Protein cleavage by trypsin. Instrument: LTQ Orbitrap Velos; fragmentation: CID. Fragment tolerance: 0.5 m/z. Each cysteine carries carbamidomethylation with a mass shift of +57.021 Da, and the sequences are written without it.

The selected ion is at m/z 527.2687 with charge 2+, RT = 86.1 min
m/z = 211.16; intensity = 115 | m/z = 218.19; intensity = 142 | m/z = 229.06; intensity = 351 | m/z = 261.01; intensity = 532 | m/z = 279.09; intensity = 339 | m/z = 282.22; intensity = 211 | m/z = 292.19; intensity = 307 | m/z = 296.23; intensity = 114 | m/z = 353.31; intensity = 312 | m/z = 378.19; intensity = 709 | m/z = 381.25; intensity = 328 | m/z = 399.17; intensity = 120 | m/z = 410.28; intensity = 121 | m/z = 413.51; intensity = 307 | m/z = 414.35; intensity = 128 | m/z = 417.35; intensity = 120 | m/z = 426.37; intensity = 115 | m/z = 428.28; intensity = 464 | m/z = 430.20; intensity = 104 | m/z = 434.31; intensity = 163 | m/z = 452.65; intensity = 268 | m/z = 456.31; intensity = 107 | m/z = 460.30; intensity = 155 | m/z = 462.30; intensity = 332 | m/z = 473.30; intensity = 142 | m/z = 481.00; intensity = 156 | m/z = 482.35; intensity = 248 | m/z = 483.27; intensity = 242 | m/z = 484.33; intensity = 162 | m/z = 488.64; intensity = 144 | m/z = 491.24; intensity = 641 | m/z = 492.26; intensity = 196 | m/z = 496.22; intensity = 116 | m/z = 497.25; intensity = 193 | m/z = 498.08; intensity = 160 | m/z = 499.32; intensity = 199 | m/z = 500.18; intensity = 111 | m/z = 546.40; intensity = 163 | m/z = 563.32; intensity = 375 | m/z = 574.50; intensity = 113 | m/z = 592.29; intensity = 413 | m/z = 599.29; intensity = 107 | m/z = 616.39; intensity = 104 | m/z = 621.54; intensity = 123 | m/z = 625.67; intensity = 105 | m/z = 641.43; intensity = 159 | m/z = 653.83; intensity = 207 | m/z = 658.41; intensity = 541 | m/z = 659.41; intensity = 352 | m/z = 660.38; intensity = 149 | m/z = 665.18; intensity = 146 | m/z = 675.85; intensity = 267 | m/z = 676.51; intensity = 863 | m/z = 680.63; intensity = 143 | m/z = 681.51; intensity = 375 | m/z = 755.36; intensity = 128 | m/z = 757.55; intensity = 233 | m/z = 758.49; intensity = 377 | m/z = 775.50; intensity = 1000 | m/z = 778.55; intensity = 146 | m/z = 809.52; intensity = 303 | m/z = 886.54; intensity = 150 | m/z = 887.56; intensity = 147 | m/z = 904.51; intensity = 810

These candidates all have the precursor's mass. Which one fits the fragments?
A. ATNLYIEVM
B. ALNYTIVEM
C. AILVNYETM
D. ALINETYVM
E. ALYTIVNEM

Chosen: B (ALNYTIVEM).

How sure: high
Fragment assignments: y2+ (279.09), b3-NH3+ (282.22), y3+ (378.19), a4+ (434.31), b4+ (462.30), y4-H2O+ (473.30), y4+ (491.24), y4+ 13C (492.26), b5+ (563.32), y5+ (592.29), b6-H2O+ (658.41), b6+ (676.51), y6+ (755.36), b7-H2O+ (757.55), b7+ (775.50), b8-H2O+ (886.54), b8+ (904.51)